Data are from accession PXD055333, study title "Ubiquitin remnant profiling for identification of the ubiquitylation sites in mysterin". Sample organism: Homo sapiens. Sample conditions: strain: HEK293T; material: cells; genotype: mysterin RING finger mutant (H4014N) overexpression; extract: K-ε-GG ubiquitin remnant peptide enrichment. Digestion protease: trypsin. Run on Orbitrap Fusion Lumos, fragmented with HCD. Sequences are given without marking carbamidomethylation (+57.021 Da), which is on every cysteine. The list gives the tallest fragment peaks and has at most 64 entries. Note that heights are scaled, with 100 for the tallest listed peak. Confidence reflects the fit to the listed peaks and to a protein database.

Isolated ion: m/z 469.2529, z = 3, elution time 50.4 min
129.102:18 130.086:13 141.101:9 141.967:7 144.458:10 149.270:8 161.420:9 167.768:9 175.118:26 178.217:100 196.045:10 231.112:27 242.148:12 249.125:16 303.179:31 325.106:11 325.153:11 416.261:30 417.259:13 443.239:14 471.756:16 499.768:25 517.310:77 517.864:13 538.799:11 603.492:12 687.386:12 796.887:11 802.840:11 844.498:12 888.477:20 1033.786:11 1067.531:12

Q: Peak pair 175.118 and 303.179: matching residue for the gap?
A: The gap amounts to 128.061; the matching residue is glutamine (Q) at residue mass 128.059.

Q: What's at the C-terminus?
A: Arginine, R.

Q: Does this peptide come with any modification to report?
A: Yes, a diglycine remnant of ubiquitin on K6.

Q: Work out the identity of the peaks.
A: y4 517.31; y2 303.18; y3 416.26; y1 175.12; y7-H2O++ 499.77; y6 888.48; a2 249.13

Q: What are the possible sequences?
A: EFLQEK[+114.0429]TLQR - 0.99

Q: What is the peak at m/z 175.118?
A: The peak at m/z 175.118 is the ion y1, which here means the last residue (R), charge 1+.